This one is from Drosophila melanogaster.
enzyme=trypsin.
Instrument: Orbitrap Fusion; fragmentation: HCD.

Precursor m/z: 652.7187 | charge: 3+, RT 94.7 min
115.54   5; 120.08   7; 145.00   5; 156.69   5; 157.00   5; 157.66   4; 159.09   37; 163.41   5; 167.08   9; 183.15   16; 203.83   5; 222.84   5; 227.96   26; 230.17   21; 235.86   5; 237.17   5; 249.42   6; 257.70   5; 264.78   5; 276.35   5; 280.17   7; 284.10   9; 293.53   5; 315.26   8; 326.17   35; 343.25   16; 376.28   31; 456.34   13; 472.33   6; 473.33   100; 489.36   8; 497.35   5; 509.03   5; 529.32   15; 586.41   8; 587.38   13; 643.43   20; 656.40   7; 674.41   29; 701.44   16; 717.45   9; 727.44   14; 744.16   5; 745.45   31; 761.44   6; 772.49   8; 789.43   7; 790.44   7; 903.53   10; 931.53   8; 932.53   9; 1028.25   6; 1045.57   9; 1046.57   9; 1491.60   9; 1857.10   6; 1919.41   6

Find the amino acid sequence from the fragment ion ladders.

The neutral mass is 1955.134 Da for the 3+ precursor at m/z 652.7187.

From a start of water plus a proton (19.018), the y ions read from the C-terminal end:
y1 376.28: +357.26 = K(+229.16)
y2 473.33: +97.05 = P
y3 586.41: +113.08 = L/I
y4 701.44: +115.03 = D
Gap between the last y ion and the whole peptide (MH+): 1254.70 = a stretch that the mass alone does not identify

b ions, from the N-terminus, starting at a proton (1.007):
b1 343.25: +342.24 = L/I with the terminal +229.16
b2 456.34: +113.09 = L/I
b3 587.38: +131.04 = M
b4 674.41: +87.03 = S
b5 745.45: +71.04 = A
b6 931.53: +186.08 = W
b7 1045.57: +114.04 = N

Between the cleavages of b 1045.57 and y 701.44, by the precursor mass: 210.14 = maybe L/I + P; order not shown

Result: [+229.1629]-LLMSAWN{210.14}DLPK[+229.1629], incomplete where a mass is shown. Any L could be I.

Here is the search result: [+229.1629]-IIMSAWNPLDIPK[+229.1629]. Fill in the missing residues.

210.14 Da is PL, whose residues add up to 210.137.
The peptide's calculated mass is 1955.132 Da.

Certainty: secure, 99%
Peak identities: [(376.28, "y1"), (473.33, "y2"), (237.17, "y2++"), (586.41, "y3"), (701.44, "y4"), (343.25, "b1"), (456.34, "b2"), (587.38, "b3"), (674.41, "b4"), (745.45, "b5"), (931.53, "b6"), (1045.57, "b7"), (656.40, "b4-H2O"), (727.44, "b5-H2O"), (315.26, "a1"), (717.45, "a5"), (903.53, "a6"), (326.17, "PLD internal"), (159.09, "Imm-W"), (230.17, "tag ion"), (932.53, "b6 13C"), (1046.57, "b7 13C")]